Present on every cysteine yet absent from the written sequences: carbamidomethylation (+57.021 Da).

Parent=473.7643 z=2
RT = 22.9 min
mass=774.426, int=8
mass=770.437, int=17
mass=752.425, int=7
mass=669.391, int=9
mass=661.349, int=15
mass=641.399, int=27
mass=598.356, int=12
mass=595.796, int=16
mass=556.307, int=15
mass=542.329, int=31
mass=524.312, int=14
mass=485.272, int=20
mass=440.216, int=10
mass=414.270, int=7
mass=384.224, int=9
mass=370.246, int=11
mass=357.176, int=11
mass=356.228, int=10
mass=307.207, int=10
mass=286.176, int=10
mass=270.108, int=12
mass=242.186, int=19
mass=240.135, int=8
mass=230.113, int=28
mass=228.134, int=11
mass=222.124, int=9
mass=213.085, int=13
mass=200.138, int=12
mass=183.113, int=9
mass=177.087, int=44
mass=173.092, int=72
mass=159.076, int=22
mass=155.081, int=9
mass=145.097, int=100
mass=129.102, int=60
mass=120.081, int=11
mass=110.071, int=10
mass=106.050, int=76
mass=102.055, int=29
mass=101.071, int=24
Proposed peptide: TAIKQVEAS [99%]
Chemical formula: C40H71N11O15
Precursor mass error: +1.0 ppm
Explained intensity: 72%
Bonds covered: 7 of 8
Species: Bacillus subtilis
Cleavage: one end was not made by the enzyme
Order not shown by the fragments: T1-A2
What each peak is:
y1+	106.050
y2+	177.087
y6+	661.349
y7+	774.426
b2+	173.092
b3+	286.176
b4+	414.270
b5+	542.329
b6+	641.399
b7+	770.437
y2-H2O+	159.076
b2-H2O+	155.081
b5-H2O+	524.312
b7-H2O+	752.425
a2+	145.097
internal QV-CO	200.138
internal QV	228.134
internal IK	242.186
internal KQV	356.228
internal QVE	357.176
internal IKQ	370.246
internal KQVE	485.272
immonium Q	101.071
immonium E	102.055

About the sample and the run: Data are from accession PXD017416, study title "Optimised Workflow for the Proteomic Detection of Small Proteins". The sample was sourced from Bacillus subtilis subsp. subtilis str. 168. Sample details: strain: 168 trp+; material: cells (intracellular proteins); extract: Lys-C digest; method: Q Exactive, HCD. Frag. method: HCD.